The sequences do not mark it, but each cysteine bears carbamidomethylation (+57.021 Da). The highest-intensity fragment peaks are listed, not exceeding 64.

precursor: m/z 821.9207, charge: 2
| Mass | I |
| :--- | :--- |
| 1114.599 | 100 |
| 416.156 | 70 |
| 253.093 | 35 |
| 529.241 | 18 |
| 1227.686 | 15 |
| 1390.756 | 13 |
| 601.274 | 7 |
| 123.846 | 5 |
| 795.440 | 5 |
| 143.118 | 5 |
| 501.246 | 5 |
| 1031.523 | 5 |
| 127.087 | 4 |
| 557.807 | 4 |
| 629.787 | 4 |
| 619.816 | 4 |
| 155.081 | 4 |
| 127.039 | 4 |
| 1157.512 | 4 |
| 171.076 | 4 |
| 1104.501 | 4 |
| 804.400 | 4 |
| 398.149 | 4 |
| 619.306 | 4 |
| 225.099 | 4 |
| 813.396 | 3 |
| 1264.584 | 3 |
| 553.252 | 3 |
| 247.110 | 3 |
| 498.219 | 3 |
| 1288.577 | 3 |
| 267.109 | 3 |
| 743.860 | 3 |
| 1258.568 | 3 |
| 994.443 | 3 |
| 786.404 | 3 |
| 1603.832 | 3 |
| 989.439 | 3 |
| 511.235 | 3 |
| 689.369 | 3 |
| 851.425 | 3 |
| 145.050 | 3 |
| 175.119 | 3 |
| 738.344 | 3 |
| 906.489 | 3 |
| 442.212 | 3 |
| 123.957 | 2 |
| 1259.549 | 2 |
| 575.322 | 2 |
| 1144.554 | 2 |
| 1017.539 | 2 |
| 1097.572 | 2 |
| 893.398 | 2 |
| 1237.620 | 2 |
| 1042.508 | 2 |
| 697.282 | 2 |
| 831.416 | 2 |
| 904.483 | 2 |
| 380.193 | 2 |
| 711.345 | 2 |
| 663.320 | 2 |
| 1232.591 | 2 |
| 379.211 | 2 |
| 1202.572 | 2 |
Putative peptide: DHYIPNTINPVFGR (confident, 99%)
Modified residues: none | Chemical formula: C75H111N21O21 | Calculated monoisotopic mass: 1641.8263 Da | Error: +0.3 ppm | Matched intensity: 66% | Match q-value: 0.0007 | Species: Rattus norvegicus
Fragment annotation: 175.12 = y1 +R | 379.21 = y3 +FG | 575.32 = y5 +PV | 689.37 = y6 +N | 1017.54 = y9 +NTI | 1114.60 = y10 +P | 557.81 = y10^2 | 1227.69 = y11 +I | 1390.76 = y12 +Y | 253.09 = b2 +DH | 416.16 = b3 +Y | 529.24 = b4 +I | 1097.57 = y10-NH3 | 398.15 = b3-H2O | 511.24 = b4-H2O | 225.10 = a2 | 501.25 = a4 | 813.40 = parent-NH3^2

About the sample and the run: The sample analysed here came from Rattus norvegicus. The sample: material: decellularized polycaprolactone fiber reinforced biotube. The proteins were cleaved with trypsin. The spectra come from Orbitrap Fusion, and fragmentation was by HCD.